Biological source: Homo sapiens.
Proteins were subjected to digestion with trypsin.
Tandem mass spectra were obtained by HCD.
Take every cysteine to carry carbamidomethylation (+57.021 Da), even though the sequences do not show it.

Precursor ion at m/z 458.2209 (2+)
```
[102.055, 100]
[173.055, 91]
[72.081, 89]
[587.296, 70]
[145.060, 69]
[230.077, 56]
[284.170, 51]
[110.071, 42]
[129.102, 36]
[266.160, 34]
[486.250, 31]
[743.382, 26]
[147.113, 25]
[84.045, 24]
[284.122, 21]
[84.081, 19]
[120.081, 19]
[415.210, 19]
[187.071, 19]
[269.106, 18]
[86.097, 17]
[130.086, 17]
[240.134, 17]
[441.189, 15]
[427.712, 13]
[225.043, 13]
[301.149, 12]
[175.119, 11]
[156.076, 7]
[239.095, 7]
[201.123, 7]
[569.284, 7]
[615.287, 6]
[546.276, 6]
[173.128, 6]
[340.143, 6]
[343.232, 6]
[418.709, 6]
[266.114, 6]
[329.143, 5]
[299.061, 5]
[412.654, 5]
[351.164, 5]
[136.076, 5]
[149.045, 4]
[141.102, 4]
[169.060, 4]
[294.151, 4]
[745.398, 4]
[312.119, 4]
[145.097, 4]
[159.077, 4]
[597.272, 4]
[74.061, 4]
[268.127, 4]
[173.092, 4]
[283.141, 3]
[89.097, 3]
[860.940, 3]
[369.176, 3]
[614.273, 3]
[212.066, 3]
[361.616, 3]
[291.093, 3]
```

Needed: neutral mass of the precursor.
914.427 Da, from (m/z − 1.00728) × 2.

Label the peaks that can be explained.
147.113 (y1+ +K) | 284.170 (y2+ +H) | 415.210 (y3+ +M) | 486.250 (y4+ +A) | 587.296 (y5+ +T) | 294.151 (y5++) | 743.382 (y7+ +GV) | 173.055 (b1+ +[+43.0058]-E) | 230.077 (b2+ +G) | 329.143 (b3+ +V) | 129.102 (y1-H2O+) | 130.086 (y1-NH3+) | 266.160 (y2-H2O+) | 569.284 (y5-H2O+) | 212.066 (b2-H2O+) | 145.060 (a1+) | 301.149 (a3+) | 145.097 (internal TA-CO) | 173.092 (internal TA) | 173.128 (internal VT-CO) | 201.123 (internal VT) | 269.106 (internal MH) | 340.143 (internal AMH) | 441.189 (internal TAMH) | 72.081 (imm V) | 74.061 (imm T) | 84.045 (imm E-H2O) | 84.081 (imm K-NH3) | 102.055 (imm E) | 110.071 (imm H)

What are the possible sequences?
[+43.0058]-EGVTAMHK - confident, 99%

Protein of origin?
ATPase family AAA domain-containing protein 3A (ATAD3A, Q9NVI7), residues 387 to 394 (shared; other genes: 2).

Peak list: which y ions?
y1, y2, y3, y4, y5 and y7.